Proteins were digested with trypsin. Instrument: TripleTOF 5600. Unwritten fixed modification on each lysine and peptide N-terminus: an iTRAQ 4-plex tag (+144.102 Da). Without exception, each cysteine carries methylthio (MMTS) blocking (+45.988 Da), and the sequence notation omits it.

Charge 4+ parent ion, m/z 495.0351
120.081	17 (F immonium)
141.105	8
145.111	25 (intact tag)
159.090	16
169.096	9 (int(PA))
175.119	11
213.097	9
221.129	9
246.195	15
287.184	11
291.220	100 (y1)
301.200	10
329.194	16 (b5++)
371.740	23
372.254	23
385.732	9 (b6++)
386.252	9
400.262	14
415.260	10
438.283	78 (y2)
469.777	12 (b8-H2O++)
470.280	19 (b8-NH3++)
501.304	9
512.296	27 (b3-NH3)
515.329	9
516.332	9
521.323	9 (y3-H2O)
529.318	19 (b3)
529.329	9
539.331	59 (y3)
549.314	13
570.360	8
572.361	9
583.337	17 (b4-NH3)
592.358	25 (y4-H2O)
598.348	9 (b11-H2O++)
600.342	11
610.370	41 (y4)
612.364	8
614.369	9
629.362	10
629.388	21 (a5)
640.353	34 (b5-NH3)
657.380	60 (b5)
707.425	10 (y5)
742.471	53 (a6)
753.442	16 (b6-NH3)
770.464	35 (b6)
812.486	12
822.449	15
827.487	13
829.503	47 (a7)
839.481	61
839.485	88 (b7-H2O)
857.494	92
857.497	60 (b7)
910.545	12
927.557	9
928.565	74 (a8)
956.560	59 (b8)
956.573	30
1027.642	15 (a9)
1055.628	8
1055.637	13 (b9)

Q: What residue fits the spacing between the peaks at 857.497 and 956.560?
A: The peaks are 99.063 apart, matching valine (V) with residue mass 99.068.

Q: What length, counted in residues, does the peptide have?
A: Residue count: 17.

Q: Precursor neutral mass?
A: The expression (m/z − 1.00728) × 4 evaluates to 1976.111 Da.

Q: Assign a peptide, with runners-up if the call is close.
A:
  LRDAGISVVTGGPATFK	confident, 99%